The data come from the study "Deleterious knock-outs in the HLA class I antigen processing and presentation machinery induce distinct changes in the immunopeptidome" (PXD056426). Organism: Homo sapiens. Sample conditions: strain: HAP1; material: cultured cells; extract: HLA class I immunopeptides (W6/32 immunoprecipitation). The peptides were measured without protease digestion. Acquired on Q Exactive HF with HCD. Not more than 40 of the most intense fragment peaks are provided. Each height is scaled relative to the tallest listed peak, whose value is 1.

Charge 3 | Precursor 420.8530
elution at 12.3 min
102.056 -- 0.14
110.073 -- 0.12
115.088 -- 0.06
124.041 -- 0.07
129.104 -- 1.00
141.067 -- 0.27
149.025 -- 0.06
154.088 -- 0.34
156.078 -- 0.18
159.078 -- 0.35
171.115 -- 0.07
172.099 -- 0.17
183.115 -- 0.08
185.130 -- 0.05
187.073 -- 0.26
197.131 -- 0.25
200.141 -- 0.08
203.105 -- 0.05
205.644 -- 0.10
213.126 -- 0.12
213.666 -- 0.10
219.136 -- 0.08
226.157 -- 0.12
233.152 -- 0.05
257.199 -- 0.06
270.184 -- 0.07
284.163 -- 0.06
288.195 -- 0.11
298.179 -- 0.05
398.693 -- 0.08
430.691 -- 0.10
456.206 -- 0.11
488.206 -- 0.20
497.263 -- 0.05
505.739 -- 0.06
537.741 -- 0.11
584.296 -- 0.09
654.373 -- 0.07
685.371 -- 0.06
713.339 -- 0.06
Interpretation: GEVDM(ox)ESHRNA (0.99)
Formula: C48H77N17O21S
Calculated mass: 1259.5201 Da
Precursor mass error: +13.5 ppm
Cleavages seen: 6 of 10
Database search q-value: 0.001
Precursor neutral mass: 1259.537 Da
Stretches of unproven order: G1-E2, H8-A11
Identified fragments:
102.056 -- 0.14 = imm. E
110.073 -- 0.12 = imm. H
115.088 -- 0.06 = ?
124.041 -- 0.07 = ?
129.104 -- 1.00 = ?
141.067 -- 0.27 = ?
149.025 -- 0.06 = ?
154.088 -- 0.34 = ?
156.078 -- 0.18 = ?
159.078 -- 0.35 = a2
171.115 -- 0.07 = ?
172.099 -- 0.17 = ?
183.115 -- 0.08 = ?
185.130 -- 0.05 = ?
187.073 -- 0.26 = b2
197.131 -- 0.25 = ?
200.141 -- 0.08 = ?
203.105 -- 0.05 = ?
205.644 -- 0.10 = ?
213.126 -- 0.12 = ?
213.666 -- 0.10 = ?
219.136 -- 0.08 = ?
226.157 -- 0.12 = ?
233.152 -- 0.05 = ?
257.199 -- 0.06 = ?
270.184 -- 0.07 = ?
284.163 -- 0.06 = ?
288.195 -- 0.11 = ?
298.179 -- 0.05 = ?
398.693 -- 0.08 = y7-CH4SO^2
430.691 -- 0.10 = y7^2
456.206 -- 0.11 = y8-CH4SO^2
488.206 -- 0.20 = y8^2
497.263 -- 0.05 = y4
505.739 -- 0.06 = y9-CH4SO^2
537.741 -- 0.11 = y9^2
584.296 -- 0.09 = y5
654.373 -- 0.07 = ?
685.371 -- 0.06 = ?
713.339 -- 0.06 = y6